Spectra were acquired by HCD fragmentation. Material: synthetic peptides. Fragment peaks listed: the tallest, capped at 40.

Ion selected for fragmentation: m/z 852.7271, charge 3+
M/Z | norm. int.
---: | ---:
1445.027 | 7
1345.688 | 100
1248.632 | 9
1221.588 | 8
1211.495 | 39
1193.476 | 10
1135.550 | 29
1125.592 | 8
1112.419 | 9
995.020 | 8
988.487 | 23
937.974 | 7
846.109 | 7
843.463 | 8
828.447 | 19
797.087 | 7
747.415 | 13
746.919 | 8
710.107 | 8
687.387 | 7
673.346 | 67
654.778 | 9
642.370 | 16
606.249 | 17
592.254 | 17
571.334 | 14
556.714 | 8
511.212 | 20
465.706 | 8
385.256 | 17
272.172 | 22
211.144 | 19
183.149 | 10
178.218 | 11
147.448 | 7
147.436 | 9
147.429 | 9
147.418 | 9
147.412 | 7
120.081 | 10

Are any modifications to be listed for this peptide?
Yes. Modification list: carbamidomethylation on C9, carbamidomethylation on C10 and carbamidomethylation on C15.

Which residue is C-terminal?
Arginine (R)

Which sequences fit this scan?
- EHPGLGSNC(cam)C(cam)VPLFC(cam)WAWLPR, probability 99%

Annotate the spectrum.
Imm-F 120.08 | PL-28 internal 183.15 | PL internal 211.14 | y2 272.17 | y3 385.26 | b10^2+ 556.71 | y4 571.33 | b11^2+ 606.25 | y5 642.37 | b12^2+ 654.78 | y10^2+ 673.35 | y6 828.45 | y7 988.49 | b10 1112.42 | y8 1135.55 | b11-18 1193.48 | b11 1211.50 | y9 1248.63 | y10 1345.69

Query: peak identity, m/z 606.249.
Peak m/z 606.249 -> b11^2+: the first 11 residues (EHPGLGSNCCV), charge 2+.